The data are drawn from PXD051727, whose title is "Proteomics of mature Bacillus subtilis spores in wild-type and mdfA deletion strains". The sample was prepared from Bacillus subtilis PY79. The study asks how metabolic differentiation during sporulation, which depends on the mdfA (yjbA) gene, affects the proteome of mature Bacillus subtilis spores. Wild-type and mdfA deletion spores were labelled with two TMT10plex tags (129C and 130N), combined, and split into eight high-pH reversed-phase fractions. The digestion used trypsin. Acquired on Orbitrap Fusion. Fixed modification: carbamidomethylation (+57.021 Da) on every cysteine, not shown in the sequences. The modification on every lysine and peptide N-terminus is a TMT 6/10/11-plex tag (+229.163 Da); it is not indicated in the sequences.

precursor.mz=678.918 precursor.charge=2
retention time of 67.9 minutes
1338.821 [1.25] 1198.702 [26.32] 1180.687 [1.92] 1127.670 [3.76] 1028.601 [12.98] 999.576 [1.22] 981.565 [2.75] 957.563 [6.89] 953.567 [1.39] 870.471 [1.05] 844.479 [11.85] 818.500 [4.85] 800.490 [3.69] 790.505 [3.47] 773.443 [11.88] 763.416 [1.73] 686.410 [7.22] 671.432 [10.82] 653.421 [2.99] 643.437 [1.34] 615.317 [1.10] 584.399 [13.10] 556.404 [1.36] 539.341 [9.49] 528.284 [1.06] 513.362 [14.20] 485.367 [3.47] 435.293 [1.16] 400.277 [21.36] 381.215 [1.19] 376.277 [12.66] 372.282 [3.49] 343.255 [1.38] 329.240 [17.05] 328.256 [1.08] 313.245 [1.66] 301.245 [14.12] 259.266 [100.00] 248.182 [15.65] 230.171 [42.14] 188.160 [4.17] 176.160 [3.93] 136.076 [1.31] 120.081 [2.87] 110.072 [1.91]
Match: VALASFYK (confidence 99%)
Elemental formula: C60[13C]8H107N11[15N]2O15; Calculated mass: 1355.8219 Da; Share of listed intensity explained: 58%; Backbone bonds with an ion: 7 of 7; From protein: Uncharacterized protein YtlQ (ytlQ, O34471); Protein positions: 99-106; Precursor neutral mass: 1355.821 Da
Marked peaks:
230.171: whole tag
400.277: b2
329.240: b1
513.362: b3
301.245: a1
584.399: b4
1028.601: y7
376.277: y1
773.443: y4
844.479: y5
671.432: b5
539.341: y2
686.410: y3
957.563: y6
818.500: b6
800.490: b6-H2O
372.282: a2
485.367: a3
790.505: a6
653.421: b5-H2O
120.081: imm(F)
981.565: b7
953.567: a7
556.404: a4
643.437: a5
136.076: imm(Y)